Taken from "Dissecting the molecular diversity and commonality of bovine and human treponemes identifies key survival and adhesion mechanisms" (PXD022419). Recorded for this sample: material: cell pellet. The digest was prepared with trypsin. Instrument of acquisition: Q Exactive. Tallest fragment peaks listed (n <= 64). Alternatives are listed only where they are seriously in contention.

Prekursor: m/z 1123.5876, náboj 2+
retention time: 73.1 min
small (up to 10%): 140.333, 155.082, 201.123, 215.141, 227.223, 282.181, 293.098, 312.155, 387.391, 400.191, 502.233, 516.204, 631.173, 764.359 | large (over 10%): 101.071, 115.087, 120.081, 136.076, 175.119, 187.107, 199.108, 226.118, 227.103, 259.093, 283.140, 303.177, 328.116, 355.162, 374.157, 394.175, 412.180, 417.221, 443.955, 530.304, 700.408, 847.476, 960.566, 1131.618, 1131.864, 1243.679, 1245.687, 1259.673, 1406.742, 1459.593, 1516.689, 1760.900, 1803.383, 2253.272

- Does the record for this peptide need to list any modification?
  Modifications to report: none.

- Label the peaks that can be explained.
  175.119 = y1 +R, 303.177 = y2 +Q, 417.221 = y3 +N, 530.304 = y4 +I, 700.408 = y6 +GL, 847.476 = y7 +F, 960.566 = y8 +I, 1131.618 = y10 +GN, 1259.673 = y11 +Q, 1406.742 = y12 +F, 1760.900 = y15 +PQE, 187.107 = b2 +VS, 400.191 = y3-NH3, 282.181 = b3-H2O, 155.082 = internal GP, 201.123 = internal SI, 226.118 = internal PQ, 283.140 = internal GPQ, 355.162 = internal PQE, 412.180 = internal EGPQ, 101.071 = imm. Q, 120.081 = imm. F

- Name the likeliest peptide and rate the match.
  VSIEGPQEFQGNIFGLINQR (0.99)

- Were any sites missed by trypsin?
  No.

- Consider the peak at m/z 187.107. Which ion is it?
  The ion b2 gives the peak at m/z 187.107; it corresponds to the first 2 residues (VS), charge 1+.